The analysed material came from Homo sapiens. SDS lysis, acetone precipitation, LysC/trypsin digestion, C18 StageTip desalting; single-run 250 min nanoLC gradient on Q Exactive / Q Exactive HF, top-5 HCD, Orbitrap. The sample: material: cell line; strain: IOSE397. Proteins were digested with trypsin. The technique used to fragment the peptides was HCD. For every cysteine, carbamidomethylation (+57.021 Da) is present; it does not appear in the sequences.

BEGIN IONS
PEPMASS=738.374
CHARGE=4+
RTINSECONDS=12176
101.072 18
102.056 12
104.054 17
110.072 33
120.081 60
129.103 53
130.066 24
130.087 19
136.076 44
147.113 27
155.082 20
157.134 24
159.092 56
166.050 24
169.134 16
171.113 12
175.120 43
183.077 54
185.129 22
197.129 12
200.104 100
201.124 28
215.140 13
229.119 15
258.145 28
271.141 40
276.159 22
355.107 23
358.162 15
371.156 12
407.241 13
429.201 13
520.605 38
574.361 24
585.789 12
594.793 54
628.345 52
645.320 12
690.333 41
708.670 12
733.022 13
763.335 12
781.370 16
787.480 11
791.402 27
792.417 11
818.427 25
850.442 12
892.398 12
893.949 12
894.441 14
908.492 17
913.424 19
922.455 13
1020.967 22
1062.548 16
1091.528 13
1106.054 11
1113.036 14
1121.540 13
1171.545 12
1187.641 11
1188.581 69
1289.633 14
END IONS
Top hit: AQALEDLAGFKELFQTPGTDKPTTDEK
Confidence: probable
Modified residues: none | Monoisotopic mass: 2949.4607 Da | Explained intensity: 53% | Bonds covered: 9 of 26 | Source protein: Proliferation marker protein Ki-67 (MKI67, P46013) | Location: 2310-2336 | Protein's organism: Homo sapiens | Precursor neutral mass: 2949.467 Da
Peak labels: 147.113 [y1], 276.159 [y2], 690.333 [y6], 818.427 [y7], 1091.528 [y10], 1188.581 [y11], 594.793 [y11 2+], 1289.633 [y12], 645.320 [y12 2+], 200.104 [b2], 271.141 [b3], 129.103 [y1-H2O], 130.087 [y1-NH3], 258.145 [y2-H2O], 1171.545 [y11-NH3], 585.789 [y11-H2O 2+], 183.077 [b2-NH3], 155.082 [int. PG], 157.134 [int. AL-CO], 185.129 [int. AL], 201.124 [int. DL-CO], 229.119 [int. DL], 358.162 [int. LED], 371.156 [int. PGTD], 429.201 [int. ALED], 101.072 [imm Q], 102.056 [imm E], 120.081 [imm F]